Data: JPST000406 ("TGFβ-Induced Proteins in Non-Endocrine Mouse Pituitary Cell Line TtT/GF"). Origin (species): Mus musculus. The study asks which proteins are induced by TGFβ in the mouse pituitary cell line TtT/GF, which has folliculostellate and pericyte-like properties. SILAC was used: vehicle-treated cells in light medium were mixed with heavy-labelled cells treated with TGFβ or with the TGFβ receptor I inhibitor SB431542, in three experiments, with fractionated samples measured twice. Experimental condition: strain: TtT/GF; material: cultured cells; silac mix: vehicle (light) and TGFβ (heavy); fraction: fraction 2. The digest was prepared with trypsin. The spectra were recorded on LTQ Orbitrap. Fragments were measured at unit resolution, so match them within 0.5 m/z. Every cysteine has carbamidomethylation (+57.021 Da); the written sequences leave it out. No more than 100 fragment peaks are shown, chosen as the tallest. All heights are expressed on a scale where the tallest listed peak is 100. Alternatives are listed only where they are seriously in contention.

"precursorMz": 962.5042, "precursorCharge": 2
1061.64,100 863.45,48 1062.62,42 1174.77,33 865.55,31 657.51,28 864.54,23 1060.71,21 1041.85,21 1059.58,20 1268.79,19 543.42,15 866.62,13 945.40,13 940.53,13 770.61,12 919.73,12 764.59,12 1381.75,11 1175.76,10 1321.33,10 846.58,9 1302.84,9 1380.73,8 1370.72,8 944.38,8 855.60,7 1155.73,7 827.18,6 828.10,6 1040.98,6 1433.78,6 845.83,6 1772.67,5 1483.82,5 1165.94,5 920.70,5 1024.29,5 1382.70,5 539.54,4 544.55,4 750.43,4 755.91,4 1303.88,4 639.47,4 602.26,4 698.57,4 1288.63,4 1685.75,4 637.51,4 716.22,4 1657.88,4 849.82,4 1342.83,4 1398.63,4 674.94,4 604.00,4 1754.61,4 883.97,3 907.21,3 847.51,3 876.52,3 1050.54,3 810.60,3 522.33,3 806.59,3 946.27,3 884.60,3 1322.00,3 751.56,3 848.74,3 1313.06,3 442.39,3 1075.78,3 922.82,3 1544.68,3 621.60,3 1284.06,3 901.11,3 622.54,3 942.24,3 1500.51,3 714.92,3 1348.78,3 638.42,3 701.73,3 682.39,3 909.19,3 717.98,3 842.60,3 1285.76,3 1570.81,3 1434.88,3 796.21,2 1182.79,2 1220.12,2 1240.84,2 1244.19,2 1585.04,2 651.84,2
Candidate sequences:
1. VDYIMQLPVPMDAALNK[+6.0201] [near certain, 99%]
Molecular formula: C80[13C]6H140N20O25S2
Bonds covered: 7 of 16
From protein: Ubiquitin carboxyl-terminal hydrolase 5 (Usp5, P56399)
Location: 483-499
Taxon: Mus musculus
Neutral mass: 1922.994 Da
Ions assigned: 637.51 (y6) | 865.55 (y8) | 1061.64 (y10) | 1174.77 (y11) | 1302.84 (y12) | 1433.78 (y13) | 863.45 (b7) | 1059.58 (b9) | 1657.88 (b15) | 1285.76 (y12-NH3) | 846.58 (b7-NH3 or y15-H2O 2+) | 864.54 (b7 iso1) | 866.62 (y8 iso1) | 1062.62 (y10 iso1) | 1175.76 (y11 iso1) | 1303.88 (y12 iso1) | 1434.88 (y13 iso1)